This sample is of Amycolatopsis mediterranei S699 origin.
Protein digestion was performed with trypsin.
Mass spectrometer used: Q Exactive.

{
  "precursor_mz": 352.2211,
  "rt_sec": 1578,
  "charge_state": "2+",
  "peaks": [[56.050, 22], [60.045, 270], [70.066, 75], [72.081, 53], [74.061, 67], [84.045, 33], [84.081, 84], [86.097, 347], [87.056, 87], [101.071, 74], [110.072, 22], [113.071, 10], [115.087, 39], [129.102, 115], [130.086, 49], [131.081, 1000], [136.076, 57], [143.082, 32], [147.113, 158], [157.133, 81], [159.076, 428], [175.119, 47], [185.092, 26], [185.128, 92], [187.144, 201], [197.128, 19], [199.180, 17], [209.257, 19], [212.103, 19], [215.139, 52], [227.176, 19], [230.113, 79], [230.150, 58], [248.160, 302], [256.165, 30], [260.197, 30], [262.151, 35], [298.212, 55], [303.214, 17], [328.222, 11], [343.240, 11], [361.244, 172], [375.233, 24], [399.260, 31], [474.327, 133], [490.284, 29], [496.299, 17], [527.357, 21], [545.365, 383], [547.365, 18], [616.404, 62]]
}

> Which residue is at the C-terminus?
Residue: lysine (K).

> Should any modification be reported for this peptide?
No, there is none to report.

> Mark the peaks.
147.113 = y1, 248.160 = y2, 361.244 = y3, 474.327 = y4, 545.365 = y5, 616.404 = y6, 159.076 = b2, 230.113 = b3, 129.102 = y1-H2O, 130.086 = y1-NH3, 230.150 = y2-H2O, 527.357 = y5-H2O, 212.103 = b3-H2O, 60.045 = a1, 131.081 = a2, 115.087 = internal-AA-CO, 143.082 = internal-AA, 157.133 = internal-AL-CO, 185.128 = internal-AL, 187.144 = internal-LT-CO, 197.128 = internal-LT-H2O, 199.180 = internal-LL-CO, 215.139 = internal-LT, 227.176 = internal-LL, 256.165 = internal-AAL, 298.212 = internal-ALL, 328.222 = internal-LLT, 399.260 = internal-ALLT, 74.061 = immonium T, 84.081 = immonium K-NH3, 86.097 = immonium L/I

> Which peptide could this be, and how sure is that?
SAALLTK
Confidence in the match: confident, 99%
Lower-ranked matches: none close